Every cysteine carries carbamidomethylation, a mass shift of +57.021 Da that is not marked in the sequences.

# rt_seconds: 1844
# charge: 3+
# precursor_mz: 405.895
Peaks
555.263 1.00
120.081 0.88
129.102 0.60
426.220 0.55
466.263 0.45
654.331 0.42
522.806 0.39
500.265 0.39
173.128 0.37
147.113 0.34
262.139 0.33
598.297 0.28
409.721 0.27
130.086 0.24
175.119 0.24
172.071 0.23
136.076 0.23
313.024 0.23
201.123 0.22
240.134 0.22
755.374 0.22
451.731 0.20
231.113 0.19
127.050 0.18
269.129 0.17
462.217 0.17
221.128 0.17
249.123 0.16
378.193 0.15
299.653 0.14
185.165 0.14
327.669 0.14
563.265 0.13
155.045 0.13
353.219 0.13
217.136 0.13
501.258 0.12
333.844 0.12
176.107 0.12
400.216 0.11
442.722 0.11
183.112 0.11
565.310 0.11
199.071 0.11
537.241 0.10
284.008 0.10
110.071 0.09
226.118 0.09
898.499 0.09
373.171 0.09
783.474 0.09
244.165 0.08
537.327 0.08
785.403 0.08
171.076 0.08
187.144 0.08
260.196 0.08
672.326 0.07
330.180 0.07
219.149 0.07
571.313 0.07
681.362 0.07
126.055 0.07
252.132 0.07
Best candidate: NGILRVTAEDK (confidence 0.99)
PTMs: none
Elemental formula: C51H90N16O18
Monoisotopic mass: 1214.6619 Da
Source protein: Endoplasmic reticulum chaperone BiP (HSPA5, P11021)
Neutral mass: 1214.663 Da
Order not fixed by the main ion series: N1-G2, R5-V6, A8-E9
Peak annotations: [(147.113, "y1"), (262.139, "y2"), (462.217, "y4"), (563.265, "y5"), (409.721, "y7++"), (466.263, "y8++"), (522.806, "y9++"), (172.071, "b2"), (129.102, "y1-H2O"), (130.086, "y1-NH3"), (373.171, "y3-H2O"), (155.045, "b2-NH3"), (400.216, "precursor-NH3+++")]

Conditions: Sample source (organism): Homo sapiens. Fragmented by HCD.